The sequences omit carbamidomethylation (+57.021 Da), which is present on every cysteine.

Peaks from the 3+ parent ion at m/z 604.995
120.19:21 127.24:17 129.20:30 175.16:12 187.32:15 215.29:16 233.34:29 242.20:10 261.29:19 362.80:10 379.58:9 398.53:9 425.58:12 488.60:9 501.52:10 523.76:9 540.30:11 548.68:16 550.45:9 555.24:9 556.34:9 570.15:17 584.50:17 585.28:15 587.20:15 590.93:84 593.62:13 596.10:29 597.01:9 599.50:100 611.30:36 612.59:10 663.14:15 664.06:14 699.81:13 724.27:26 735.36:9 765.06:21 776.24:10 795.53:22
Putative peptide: KLSSAMSAAK(+43.01)AIADHIR (probable, 85%)
Mods: carbamylation on K10
Calculated monoisotopic mass: 1811.9676 Da
Matched intensity: 21%
Backbone bonds with an ion: 9 of 16
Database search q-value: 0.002
Protein match: Malate dehydrogenase, cytoplasmic (Mdh1, P14152)
Measured neutral mass: 1811.963 Da
Marked peaks:
120.19 21 ?
127.24 17 ?
129.20 30 ?
175.16 12 y(1)
187.32 15 ?
215.29 16 ?
233.34 29 ?
242.20 10 b(2)
261.29 19 ?
362.80 10 y(6) 2+
379.58 9 ?
398.53 9 ?
425.58 12 ?
488.60 9 ?
501.52 10 ?
523.76 9 ?
540.30 11 y(4)
548.68 16 ?
550.45 9 ?
555.24 9 y(10) 2+
556.34 9 ?
570.15 17 ?
584.50 17 ?
585.28 15 ?
587.20 15 ?
590.93 84 ?
593.62 13 ?
596.10 29 ?
597.01 9 ?
599.50 100 ?
611.30 36 y(5)
612.59 10 ?
663.14 15 ?
664.06 14 ?
699.81 13 y(13) 2+
724.27 26 y(6)
735.36 9 ?
765.06 21 ?
776.24 10 b(8)
795.53 22 y(7)

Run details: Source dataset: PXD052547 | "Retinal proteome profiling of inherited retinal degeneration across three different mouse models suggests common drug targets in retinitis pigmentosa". Sample from Mus musculus. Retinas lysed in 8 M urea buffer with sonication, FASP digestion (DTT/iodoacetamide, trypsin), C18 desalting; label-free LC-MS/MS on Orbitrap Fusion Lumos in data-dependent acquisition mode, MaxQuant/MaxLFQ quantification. Recorded for this sample: material: retina; genotype: RhoP23H/WT heterozygous; health: retinitis pigmentosa model (autosomal dominant). Cleaved with trypsin. Measured on Orbitrap Fusion Lumos (HCD). Fragment tolerance: 0.5 m/z.